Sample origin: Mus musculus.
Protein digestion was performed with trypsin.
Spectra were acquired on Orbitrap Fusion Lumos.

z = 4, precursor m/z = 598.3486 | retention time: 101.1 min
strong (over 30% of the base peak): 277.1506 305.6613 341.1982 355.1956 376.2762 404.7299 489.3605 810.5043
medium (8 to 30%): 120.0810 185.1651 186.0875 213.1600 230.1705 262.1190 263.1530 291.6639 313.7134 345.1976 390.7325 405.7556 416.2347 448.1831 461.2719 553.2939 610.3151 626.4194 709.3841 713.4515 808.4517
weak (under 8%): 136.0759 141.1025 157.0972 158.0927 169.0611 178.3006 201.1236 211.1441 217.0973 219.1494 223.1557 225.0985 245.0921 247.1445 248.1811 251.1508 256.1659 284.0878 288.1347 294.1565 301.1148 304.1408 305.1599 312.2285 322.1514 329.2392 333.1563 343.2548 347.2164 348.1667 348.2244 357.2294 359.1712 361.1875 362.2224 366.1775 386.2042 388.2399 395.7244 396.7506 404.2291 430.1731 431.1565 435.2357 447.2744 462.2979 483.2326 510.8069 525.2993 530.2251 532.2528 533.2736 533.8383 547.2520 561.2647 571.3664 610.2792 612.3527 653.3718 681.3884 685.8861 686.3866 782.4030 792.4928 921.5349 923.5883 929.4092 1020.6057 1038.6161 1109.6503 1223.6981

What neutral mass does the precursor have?
2389.365 Da, which is the difference m/z − 1.00728 multiplied by 4.

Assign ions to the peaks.
305.6613 (b4++); 355.1956 (b5++); 810.5043 (y5); 404.7299 (b6++); 277.1506 (b3++); 376.2762 (y1); 489.3605 (y2); 610.3151 (b4); 230.1705 (cleaved tag); 416.2347 (b2); 120.0810 (imm(F)); 405.7556 (y5++); 709.3841 (b5); 186.0875 (internal NA); 626.4194 (y3); 262.1190 (internal FN); 313.7134 (y3++); 461.2719 (b7++); 713.4515 (y4); 185.1651 (internal VI-CO); 808.4517 (b6); 553.2939 (b3); 345.1976 (b1); 448.1831 (internal FNAD); 213.1600 (internal VI); 301.1148 (internal NAD); 357.2294 (y4++); 388.2399 (a2); 219.1494 (internal VF-CO); 681.3884 (a5); 923.5883 (y6); 462.2979 (y6++); 247.1445 (internal VF); 322.1514 (internal PSH); 361.1875 (internal VFN); 921.5349 (b7); 333.1563 (internal FNA); 525.2993 (a3); 1038.6161 (y7); 510.8069 (b8++); 792.4928 (y5-H2O); 225.0985 (internal SH); 435.2357 (internal IPSH); 304.1408 (internal PSH-H2O); 223.1557 (internal HL-CO); 294.1565 (internal HGV); 312.2285 (internal VVI); 251.1508 (internal HL); 1109.6503 (y8); 1223.6981 (y9); 157.0972 (internal GV); 1020.6057 (b8); 158.0927 (internal NA-CO); 348.2244 (y4-H2O++); 612.3527 (y9++); 256.1659 (internal GVV); 686.3866 (y10++ iso1); 685.8861 (y10++); 211.1441 (internal IP); 396.7506 (y5-H2O++); 395.7244 (b6-H2O++)

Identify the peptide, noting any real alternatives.
[TMT6plex]-DAHGVVIVFNADIPSHLK[TMT6plex]
Estimated probability: 99%